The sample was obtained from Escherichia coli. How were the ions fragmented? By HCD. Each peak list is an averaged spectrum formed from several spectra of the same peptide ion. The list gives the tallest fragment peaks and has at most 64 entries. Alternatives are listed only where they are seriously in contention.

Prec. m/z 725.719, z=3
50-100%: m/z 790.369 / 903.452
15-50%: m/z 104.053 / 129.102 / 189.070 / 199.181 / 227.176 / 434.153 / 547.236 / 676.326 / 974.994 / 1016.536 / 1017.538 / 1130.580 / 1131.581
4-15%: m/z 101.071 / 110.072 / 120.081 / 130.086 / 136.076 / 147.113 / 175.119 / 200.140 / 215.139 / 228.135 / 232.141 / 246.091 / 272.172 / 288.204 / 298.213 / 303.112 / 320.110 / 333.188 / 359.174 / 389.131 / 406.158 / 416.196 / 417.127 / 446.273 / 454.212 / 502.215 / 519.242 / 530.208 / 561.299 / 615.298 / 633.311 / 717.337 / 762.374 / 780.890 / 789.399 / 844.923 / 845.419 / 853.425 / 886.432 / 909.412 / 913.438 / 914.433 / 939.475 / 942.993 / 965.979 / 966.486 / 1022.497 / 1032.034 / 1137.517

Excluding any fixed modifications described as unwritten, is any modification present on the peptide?
Yes, the peptide is modified: oxidation on M13.

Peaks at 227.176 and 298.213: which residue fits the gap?
Gap of 71.037 observed, consistent with residue mass 71.037 for alanine (A).

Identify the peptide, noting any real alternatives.
- ILAATQQALKDLM(ox)GNSSELR	99%

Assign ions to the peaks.
101.071 is immonium Q; 104.053 is immonium M; 175.119 is y_1; 199.181 is a_2; 227.176 is b_2; 288.204 is y_2; 298.213 is b_3; 633.311 is y_11++; 762.374 is y_7; 780.890 is y_14-NH3++; 789.399 is y_14++; 844.923 is y_15-NH3++; 845.419 is y_8-CH4SO; 853.425 is y_15++; 909.412 is y_8; 939.475 is y_17++; 942.993 is y_18-CH4SO++; 965.979 is y_18-H2O++; 966.486 is y_18-NH3++; 974.994 is y_18++; 1022.497 is y_9; 1137.517 is y_10

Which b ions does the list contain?
b2 and b3.

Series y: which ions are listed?
y1, y2, y7, y8, y9, y10, y11, y14, y15, y17 and y18.